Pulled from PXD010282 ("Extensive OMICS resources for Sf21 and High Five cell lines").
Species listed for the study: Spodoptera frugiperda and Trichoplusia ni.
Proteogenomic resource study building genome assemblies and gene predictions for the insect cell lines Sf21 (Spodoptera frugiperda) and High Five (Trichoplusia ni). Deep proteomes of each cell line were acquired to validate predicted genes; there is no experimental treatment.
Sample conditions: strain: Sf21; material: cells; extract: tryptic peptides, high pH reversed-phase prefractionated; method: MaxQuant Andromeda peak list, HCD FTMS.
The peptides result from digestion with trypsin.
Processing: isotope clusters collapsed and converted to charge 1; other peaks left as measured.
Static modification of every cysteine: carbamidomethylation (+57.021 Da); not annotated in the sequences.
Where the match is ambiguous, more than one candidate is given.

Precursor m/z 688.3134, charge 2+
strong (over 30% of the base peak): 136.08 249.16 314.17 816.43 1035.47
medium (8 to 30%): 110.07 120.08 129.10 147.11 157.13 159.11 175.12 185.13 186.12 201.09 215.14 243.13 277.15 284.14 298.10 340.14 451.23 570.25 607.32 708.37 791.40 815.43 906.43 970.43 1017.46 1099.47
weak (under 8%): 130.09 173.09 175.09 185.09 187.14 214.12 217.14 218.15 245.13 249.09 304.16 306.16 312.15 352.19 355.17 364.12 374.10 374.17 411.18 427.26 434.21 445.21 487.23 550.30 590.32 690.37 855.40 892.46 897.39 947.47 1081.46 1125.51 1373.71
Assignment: YIEDM[Oxidation]TGVFER (99%)
PTMs: oxidation on M5
Elemental formula: C60H90N14O21S
Monoisotopic mass: 1374.6126 Da
Share of listed intensity explained: 56%
Bonds covered: 9 of 10
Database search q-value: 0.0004
Order not fixed by the main ion series: Y1-I2
Matched peaks: 136.08: Y immonium | 249.16: a2 | 1035.47: y9-CH4SO | 175.12: y1 | 906.43: y8-CH4SO | 607.32: y5 | 791.40: y7-CH4SO | 1099.47: y9 | 277.15: b2 | 708.37: y6 | 451.23: y3 | 120.08: F immonium | 215.14: internal-IE-CO | 970.43: y8 | 243.13: internal-IE | 855.40: y7 | 304.16: y2 | 364.12: internal-DM[Oxidation]T | 550.30: y4 | 434.21: y3-NH3 | 249.09: internal-M[Oxidation]T | 1081.46: y9-H2O